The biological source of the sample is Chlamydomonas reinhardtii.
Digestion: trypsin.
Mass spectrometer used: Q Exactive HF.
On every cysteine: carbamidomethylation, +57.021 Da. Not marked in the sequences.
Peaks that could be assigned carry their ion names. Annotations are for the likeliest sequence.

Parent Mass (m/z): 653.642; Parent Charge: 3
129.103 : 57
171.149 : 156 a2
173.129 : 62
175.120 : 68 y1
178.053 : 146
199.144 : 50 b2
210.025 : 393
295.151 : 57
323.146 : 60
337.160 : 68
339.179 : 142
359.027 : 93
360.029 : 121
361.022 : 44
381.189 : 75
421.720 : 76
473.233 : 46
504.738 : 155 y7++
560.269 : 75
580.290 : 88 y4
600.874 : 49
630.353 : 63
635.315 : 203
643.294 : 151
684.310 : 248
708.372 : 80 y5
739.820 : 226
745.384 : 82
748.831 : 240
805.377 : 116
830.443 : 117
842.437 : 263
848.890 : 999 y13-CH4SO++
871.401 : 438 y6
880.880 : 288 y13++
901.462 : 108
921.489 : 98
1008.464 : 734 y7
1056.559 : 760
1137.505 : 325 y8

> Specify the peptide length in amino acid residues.
A total of 15 residues.

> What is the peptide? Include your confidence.
VVSIEM[Oxidation]FEHM[Dioxidation]KNYQR
Est. probability: 90%

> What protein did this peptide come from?
Uncharacterized protein (CHLRE_09g398700v5, A0A2K3DCZ6), residues 212 to 226.